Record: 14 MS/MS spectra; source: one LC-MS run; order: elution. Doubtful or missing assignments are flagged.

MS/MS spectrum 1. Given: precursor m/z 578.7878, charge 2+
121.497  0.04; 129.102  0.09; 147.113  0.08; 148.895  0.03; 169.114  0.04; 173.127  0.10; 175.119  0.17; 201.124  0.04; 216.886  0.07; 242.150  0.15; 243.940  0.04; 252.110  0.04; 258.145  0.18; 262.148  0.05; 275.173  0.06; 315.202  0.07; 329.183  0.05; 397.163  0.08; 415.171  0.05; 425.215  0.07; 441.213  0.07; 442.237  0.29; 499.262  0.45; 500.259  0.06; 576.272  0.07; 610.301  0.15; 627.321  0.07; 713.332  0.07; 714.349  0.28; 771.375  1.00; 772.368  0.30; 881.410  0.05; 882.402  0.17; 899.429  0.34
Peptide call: SGLQGSQGPP[+15.9949]GR (moderate)
Peak identities:
175.119: y1
442.237: y4
499.262: y5
627.321: y6
714.349: y7
771.375: y8
899.429: y9
258.145: b3
610.301: y6-17
882.402: y9-17
441.213: y9-18(2+)
425.215: b5-18
242.150: LQ internal

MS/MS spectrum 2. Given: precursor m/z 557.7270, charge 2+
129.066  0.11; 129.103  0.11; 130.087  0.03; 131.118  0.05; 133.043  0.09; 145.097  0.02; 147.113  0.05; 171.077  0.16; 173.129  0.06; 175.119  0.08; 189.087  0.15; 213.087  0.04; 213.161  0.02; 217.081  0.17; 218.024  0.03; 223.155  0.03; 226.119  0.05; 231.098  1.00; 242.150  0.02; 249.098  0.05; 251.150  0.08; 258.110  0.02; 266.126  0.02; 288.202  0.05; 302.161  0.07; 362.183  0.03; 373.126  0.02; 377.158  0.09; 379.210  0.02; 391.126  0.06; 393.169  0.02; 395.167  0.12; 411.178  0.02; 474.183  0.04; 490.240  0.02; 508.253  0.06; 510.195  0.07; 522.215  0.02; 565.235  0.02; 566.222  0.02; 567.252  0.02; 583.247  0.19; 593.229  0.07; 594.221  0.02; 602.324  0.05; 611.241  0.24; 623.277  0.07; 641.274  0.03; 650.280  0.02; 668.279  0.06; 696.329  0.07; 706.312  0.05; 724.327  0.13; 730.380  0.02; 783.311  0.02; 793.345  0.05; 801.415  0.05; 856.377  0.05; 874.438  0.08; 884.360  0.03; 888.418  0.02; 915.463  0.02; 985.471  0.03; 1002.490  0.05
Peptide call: TDEQHLC[+57.0215]PD (very strong)
Bonds covered: 5 of 8
Species: Mus musculus
Termini: one end was not made by the enzyme
Peak identities:
231.098: y2
391.126: y3
641.274: y5
217.081: b2
474.183: b4
611.241: b5
724.327: b6
884.360: b7
213.087: y2-18
593.229: b5-18
594.221: b5-17
706.312: b6-18
189.087: a2
583.247: a5
696.329: a6
223.155: HL-28 internal
251.150: HL internal
258.110: EQ internal
266.126: QH internal
377.158: EQH-18 internal
379.210: QHL internal
395.167: EQH internal
411.178: HLC[+57.0215] internal
508.253: EQHL internal
510.195: DEQH internal
133.043: immonium C(cam)

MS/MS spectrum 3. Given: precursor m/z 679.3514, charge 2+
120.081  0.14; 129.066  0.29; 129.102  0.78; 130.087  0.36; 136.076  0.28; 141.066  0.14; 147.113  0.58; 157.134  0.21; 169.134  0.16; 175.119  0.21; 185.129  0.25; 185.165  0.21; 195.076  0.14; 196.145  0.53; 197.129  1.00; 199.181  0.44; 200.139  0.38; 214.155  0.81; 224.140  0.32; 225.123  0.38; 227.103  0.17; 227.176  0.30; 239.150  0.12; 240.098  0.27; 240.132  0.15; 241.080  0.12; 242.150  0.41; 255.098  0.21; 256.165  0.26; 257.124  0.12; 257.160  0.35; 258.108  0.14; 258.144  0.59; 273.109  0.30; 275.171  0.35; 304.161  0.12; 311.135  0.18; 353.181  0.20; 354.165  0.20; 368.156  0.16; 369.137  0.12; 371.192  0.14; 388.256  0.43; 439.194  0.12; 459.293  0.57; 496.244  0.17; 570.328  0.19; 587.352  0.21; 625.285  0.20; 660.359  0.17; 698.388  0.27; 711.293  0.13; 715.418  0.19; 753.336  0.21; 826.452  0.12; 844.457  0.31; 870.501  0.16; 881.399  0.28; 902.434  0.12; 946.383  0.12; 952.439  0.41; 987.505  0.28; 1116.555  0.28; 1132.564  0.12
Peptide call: QLEE[+14.0157]EQQALQK (strong)
Bonds covered: 8 of 10
Species: Mus musculus
Peak identities:
147.113: y1
275.171: y2
388.256: y3
459.293: y4
587.352: y5
844.457: y7
987.505: y8
1116.555: y9
242.150: b2
371.192: b3
129.102: y1-18
130.087: y1-17
257.160: y2-18
258.144: y2-17
570.328: y5-17
698.388: y6-17
224.140: b2-18
225.123: b2-17
353.181: b3-18
354.165: b3-17
496.244: b4-18
625.285: b5-18
753.336: b6-18
881.399: b7-18
952.439: b8-18
214.155: a2
157.134: AL-28 internal
185.129: AL internal
240.098: EQ-18 internal
255.098: EE[+14.0157]-18 internal
257.124: QQ internal
258.108: EQ internal
273.109: EE[+14.0157] internal

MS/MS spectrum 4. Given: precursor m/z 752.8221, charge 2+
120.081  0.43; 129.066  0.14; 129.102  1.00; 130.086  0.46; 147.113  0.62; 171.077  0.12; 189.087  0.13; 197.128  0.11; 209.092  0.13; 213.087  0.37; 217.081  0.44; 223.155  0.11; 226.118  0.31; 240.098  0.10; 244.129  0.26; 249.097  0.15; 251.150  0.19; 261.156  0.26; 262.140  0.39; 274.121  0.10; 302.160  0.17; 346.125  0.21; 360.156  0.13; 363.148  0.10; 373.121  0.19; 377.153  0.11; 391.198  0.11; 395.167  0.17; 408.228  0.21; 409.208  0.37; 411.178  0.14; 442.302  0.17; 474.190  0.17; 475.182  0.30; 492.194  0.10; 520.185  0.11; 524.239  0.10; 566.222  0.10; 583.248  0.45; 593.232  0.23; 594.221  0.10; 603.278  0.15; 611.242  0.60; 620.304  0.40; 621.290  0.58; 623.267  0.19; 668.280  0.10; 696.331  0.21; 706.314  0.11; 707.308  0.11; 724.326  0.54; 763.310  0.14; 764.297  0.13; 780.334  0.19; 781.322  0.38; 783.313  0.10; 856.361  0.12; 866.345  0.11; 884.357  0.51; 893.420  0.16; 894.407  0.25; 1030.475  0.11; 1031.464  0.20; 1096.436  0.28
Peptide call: TDEQHLC[+57.0215]PDFN[+0.9840]K (very strong)
Bonds covered: 10 of 11
Species: Mus musculus
Peak identities:
147.113: y1
262.140: y2
409.208: y3
524.239: y4
621.290: y5
781.322: y6
894.407: y7
1031.464: y8
217.081: b2
346.125: b3
611.242: b5
724.326: b6
884.357: b7
1096.436: b9
129.102: y1-18
130.086: y1-17
244.129: y2-18
391.198: y3-18
603.278: y5-18
763.310: y6-18
764.297: y6-17
593.232: b5-18
594.221: b5-17
706.314: b6-18
866.345: b7-18
189.087: a2
583.248: a5
696.331: a6
856.361: a7
213.087: PD internal
223.155: HL-28 internal
251.150: HL internal
274.121: LC[+57.0215] internal
360.156: PDF internal
373.121: C[+57.0215]PD internal
395.167: EQH internal
411.178: HLC[+57.0215] internal
475.182: PDFN[+0.9840] internal
520.185: C[+57.0215]PDF internal
120.081: immonium F

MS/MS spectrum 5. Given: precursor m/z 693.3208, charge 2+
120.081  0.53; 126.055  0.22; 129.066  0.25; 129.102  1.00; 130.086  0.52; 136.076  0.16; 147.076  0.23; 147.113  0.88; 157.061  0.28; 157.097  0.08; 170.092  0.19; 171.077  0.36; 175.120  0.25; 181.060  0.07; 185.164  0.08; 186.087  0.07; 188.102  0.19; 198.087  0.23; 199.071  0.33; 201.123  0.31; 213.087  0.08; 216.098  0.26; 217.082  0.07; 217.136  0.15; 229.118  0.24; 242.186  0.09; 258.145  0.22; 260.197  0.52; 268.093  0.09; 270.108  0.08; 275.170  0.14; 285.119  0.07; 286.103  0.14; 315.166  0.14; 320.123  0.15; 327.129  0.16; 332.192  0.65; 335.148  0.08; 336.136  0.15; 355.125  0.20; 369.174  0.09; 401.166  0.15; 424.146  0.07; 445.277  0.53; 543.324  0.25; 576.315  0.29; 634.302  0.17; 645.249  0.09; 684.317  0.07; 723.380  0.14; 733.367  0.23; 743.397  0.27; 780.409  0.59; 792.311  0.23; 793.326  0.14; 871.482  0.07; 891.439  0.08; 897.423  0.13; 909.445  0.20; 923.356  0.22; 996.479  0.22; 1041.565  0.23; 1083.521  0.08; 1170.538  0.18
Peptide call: QSSSSEGFMLGQK (very strong)
Bonds covered: 11 of 12
Termini: one end was not made by the enzyme
Peak identities:
147.113: y1
275.170: y2
332.192: y3
445.277: y4
576.315: y5
723.380: y6
780.409: y7
909.445: y8
996.479: y9
1083.521: y10
1170.538: y11
216.098: b2
129.102: y1-18
130.086: y1-17
258.145: y2-17
315.166: y3-17
891.439: y8-18
198.087: b2-18
199.071: b2-17
285.119: b3-18
286.103: b3-17
645.249: b7-18
792.311: b8-18
923.356: b9-18
188.102: a2
684.317: p-18(2+)
186.087: GQ internal
217.082: SE internal
336.136: GFM internal
120.081: immonium F

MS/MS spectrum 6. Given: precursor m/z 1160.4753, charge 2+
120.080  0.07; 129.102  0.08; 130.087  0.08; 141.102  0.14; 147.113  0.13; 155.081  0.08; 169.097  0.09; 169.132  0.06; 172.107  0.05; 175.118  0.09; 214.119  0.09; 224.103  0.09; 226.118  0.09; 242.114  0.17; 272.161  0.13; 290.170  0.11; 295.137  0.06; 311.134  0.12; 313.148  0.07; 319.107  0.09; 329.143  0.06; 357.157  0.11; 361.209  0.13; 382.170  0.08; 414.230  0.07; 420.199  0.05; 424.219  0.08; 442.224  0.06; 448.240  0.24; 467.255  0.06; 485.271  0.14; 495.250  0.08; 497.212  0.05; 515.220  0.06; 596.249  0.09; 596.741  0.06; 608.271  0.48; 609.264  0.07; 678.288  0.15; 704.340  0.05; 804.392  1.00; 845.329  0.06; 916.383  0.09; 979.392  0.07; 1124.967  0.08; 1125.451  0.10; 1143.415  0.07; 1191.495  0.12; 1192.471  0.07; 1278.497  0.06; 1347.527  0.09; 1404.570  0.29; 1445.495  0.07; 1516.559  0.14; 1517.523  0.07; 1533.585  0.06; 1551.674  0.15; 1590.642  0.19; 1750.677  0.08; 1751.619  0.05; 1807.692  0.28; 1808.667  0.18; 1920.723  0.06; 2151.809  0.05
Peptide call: APGSSLGC[+57.0215]GEGC[+57.0215]GPQGC[+57.0215]PVC[+57.0215]LAE (strong)
Bonds covered: 9 of 22
Species: Mus musculus
Termini: one end was not made by the enzyme
Peak identities:
1347.527: y12
1404.570: y13
1533.585: y14
1590.642: y15
1750.677: y16
1807.692: y17
169.097: b2
226.118: b3
313.148: b4
916.383: b10
1516.559: y14-17
295.137: b4-18
382.170: b5-18
495.250: b6-18
141.102: a2
224.103: PGS-18 internal
242.114: PGS internal
329.143: PGSS internal
357.157: C[+57.0215]PV internal

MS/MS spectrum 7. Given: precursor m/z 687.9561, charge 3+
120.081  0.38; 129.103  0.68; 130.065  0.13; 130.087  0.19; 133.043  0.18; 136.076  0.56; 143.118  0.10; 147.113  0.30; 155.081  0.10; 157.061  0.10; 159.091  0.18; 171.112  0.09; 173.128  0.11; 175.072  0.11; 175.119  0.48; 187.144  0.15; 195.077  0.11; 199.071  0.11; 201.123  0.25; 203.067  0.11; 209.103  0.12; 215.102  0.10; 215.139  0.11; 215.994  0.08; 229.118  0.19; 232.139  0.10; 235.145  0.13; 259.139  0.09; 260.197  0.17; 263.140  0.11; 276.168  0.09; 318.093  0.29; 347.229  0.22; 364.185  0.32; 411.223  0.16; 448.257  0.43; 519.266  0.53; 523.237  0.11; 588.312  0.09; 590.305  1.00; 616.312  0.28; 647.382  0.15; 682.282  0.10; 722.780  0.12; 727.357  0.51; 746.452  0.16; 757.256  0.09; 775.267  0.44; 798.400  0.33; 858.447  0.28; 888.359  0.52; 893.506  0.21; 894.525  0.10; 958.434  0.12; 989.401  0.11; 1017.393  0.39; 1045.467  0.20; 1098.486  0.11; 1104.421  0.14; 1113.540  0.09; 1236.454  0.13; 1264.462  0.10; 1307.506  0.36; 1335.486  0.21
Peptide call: C[+39.9949]SGREDSLESC[+57.0215]AHAGWTR (moderate)
Peak identities:
175.119: y1
276.168: y2
519.266: y4
590.305: y5
727.357: y6
364.185: y6(2+)
798.400: y7
958.434: y8
1045.467: y9
523.237: y9(2+)
775.267: b7
888.359: b8
1017.393: b9
1104.421: b10
1264.462: b11
1335.486: b12
259.139: y2-17
757.256: b7-18
989.401: a9
1236.454: a11
1307.506: a12
682.282: p-17(3+)
173.128: SL-28 internal
175.072: DS-28 internal
201.123: SL internal
203.067: DS internal
209.103: AH internal
133.043: immonium C(cam)
159.091: immonium W

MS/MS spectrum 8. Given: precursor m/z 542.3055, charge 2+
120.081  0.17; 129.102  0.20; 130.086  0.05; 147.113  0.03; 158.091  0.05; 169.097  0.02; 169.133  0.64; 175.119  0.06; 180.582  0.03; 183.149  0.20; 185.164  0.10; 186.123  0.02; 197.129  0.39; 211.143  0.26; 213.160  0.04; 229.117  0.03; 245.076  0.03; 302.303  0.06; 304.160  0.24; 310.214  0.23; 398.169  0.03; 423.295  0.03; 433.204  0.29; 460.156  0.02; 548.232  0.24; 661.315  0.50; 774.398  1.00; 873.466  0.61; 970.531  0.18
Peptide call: unassigned

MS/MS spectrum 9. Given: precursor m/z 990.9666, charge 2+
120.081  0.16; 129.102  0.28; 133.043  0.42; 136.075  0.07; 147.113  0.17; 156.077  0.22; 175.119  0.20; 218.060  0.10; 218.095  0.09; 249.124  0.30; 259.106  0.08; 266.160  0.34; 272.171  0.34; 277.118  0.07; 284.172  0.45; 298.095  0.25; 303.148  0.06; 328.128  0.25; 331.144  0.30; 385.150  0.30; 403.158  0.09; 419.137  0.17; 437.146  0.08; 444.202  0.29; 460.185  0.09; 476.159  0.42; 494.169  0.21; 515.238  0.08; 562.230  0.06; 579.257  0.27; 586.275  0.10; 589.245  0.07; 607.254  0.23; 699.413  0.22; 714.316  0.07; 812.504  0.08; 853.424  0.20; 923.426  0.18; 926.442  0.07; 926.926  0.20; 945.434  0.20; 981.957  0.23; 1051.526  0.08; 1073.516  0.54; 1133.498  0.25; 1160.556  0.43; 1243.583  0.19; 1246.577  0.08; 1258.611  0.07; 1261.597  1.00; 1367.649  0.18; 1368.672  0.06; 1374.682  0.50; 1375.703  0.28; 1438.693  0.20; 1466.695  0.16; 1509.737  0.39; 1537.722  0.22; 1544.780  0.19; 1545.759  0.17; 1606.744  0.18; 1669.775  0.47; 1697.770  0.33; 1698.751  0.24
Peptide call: none found

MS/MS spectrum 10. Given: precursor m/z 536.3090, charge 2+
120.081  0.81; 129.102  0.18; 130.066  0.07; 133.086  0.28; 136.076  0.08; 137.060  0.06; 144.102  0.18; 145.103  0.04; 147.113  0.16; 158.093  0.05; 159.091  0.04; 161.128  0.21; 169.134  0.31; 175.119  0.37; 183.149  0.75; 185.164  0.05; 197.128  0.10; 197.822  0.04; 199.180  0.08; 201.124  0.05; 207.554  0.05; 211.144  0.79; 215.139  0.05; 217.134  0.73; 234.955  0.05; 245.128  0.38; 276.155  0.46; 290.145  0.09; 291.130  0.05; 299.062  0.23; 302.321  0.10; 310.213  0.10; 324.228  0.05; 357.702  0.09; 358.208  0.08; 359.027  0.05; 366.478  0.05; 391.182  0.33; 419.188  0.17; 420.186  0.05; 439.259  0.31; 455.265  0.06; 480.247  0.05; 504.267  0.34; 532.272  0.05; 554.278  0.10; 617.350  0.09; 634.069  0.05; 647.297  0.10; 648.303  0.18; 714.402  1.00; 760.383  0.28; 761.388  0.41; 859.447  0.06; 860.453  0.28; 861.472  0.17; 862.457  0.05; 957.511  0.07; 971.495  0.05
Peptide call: no confident match

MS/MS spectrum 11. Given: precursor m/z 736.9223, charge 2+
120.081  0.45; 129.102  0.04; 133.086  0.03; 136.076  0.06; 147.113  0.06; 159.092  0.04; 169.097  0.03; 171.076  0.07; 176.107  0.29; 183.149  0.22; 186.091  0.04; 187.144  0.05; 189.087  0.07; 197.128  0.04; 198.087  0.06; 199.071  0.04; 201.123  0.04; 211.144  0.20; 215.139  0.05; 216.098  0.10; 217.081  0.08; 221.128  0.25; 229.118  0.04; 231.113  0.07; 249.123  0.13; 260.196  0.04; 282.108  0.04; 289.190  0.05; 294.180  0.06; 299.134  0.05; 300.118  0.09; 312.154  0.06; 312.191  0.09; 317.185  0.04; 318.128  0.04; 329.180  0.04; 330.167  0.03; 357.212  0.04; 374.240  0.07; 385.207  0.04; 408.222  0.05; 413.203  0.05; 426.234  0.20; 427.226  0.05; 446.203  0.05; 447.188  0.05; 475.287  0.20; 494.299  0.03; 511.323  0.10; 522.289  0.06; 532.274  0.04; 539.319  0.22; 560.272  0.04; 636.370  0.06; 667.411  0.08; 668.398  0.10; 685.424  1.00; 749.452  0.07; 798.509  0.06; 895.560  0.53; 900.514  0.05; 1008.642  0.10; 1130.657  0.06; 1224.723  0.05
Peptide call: FTN[+0.9840]TLPIPLTNIK (very strong)
Bonds covered: 9 of 12
Species: Mus musculus
Peak identities:
147.113: y1
260.196: y2
374.240: y3
475.287: y4
685.424: y6
798.509: y7
895.560: y8
1008.642: y9
1224.723: y11
249.123: b2
129.102: y1-18
357.212: y3-17
667.411: y6-18
668.398: y6-17
231.113: b2-18
447.188: b4-18
560.272: b5-18
221.128: a2
183.149: LP-28 internal
187.144: TL-28 internal
189.087: TN[+0.9840]-28 internal
197.128: TL-18 internal
198.087: TN-18 internal
199.071: TN[+0.9840]-18 internal
211.144: LP internal
215.139: TL internal
216.098: TN internal
217.081: TN[+0.9840] internal
294.180: TLP-18 internal
300.118: TN[+0.9840]T-18 internal
312.154: N[+0.9840]TL-18 internal
312.191: TLP internal
318.128: TN[+0.9840]T internal
329.180: LTN internal
330.167: N[+0.9840]TL internal
426.234: PLTN internal
539.319: PLTNI internal
636.370: PIPLTN internal
120.081: immonium F

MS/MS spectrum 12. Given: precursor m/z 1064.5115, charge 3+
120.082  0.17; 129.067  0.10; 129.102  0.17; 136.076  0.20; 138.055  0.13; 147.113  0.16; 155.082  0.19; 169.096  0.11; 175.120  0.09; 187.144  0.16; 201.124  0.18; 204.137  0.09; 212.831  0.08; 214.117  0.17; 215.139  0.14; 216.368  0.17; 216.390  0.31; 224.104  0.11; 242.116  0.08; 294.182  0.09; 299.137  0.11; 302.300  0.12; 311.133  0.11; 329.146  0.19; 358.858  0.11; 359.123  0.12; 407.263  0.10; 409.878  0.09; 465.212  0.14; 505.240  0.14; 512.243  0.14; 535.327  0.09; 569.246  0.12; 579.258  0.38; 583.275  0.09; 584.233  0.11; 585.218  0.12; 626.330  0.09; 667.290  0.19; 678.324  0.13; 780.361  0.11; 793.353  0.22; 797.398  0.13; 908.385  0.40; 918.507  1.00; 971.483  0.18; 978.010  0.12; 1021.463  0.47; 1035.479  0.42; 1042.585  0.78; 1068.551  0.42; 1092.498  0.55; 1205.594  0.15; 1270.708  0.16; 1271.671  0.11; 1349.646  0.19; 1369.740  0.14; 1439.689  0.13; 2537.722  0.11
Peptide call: QLGC[+57.0215]GPALSALPGSSFGPGSGSIALDDVNC[+57.0215]TGK as its M+1 isotope (strong)
Bonds covered: 13 of 32
Species: Mus musculus
Peak identities:
147.113: y1
204.137: y2
465.212: y4
579.258: y5
678.324: y6
793.353: y7
908.385: y8
1021.463: y9
1092.498: y10
1205.594: y11
1349.646: y13
797.398: b8
1068.551: b11
129.102: y1-18
224.104: y4-18(2+)
667.290: b7-17
780.361: b8-17
242.116: PGS internal
299.137: GPGS internal
329.146: DVN internal
120.082: immonium F

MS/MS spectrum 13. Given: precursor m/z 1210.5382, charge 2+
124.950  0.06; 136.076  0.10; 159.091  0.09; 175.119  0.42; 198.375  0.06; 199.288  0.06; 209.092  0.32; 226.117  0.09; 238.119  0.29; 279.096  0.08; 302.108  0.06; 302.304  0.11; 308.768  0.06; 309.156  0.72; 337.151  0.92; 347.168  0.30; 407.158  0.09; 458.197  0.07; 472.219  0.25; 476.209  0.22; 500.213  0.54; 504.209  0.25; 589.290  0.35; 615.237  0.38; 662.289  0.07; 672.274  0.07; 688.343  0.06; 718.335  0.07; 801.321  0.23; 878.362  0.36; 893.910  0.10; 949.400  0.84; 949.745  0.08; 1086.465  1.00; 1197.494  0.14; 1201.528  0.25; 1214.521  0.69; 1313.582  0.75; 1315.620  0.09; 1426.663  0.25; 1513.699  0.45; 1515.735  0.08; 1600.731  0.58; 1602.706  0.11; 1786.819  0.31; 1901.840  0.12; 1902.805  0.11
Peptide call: EPGAYDWSSIVQHAC[+57.0215]ELEGDR as its M+1 isotope (very strong)
Bonds covered: 15 of 20
Species: Mus musculus
Peak identities:
175.119: y1
347.168: y3
476.209: y4
589.290: y5
718.335: y6
878.362: y7
949.400: y8
1086.465: y9
1214.521: y10
1313.582: y11
1426.663: y12
1513.699: y13
1600.731: y14
1786.819: y15
893.910: y15(2+)
1901.840: y16
458.197: y4-18
1197.494: y10-17
209.092: b2-18
337.151: b4-18
500.213: b5-18
615.237: b6-18
801.321: b7-18
1201.528: p-17(2+)
226.117: PGA internal
279.096: YD internal
407.158: GAYD internal
504.209: PGAYD internal
136.076: immonium Y
159.091: immonium W

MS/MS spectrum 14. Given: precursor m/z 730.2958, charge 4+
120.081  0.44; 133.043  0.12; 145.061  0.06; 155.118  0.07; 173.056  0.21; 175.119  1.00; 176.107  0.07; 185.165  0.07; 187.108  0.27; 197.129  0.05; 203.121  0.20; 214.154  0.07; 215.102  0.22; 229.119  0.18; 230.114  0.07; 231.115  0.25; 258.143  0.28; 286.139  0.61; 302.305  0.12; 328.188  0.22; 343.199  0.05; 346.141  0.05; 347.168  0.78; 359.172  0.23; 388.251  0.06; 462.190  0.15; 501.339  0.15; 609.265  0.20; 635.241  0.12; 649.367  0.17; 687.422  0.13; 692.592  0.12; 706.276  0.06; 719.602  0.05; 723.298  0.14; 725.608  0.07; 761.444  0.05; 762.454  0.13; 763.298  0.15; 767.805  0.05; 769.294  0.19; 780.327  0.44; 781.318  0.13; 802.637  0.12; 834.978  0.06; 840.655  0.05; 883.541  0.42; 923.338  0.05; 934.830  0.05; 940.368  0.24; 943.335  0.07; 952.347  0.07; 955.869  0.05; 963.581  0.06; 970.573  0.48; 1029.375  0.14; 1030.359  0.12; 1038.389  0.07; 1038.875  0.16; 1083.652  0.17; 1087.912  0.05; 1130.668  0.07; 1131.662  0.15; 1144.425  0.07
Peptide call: not identified

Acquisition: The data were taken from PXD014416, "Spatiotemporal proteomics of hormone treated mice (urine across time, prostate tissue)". In terms of species, the sample is from Mus musculus. Recorded for this sample: material: prostate; treatment: untreated; time: 8 weeks. Proteolysis was carried out with trypsin. Mass spectrometer Q Exactive, fragmentation HCD.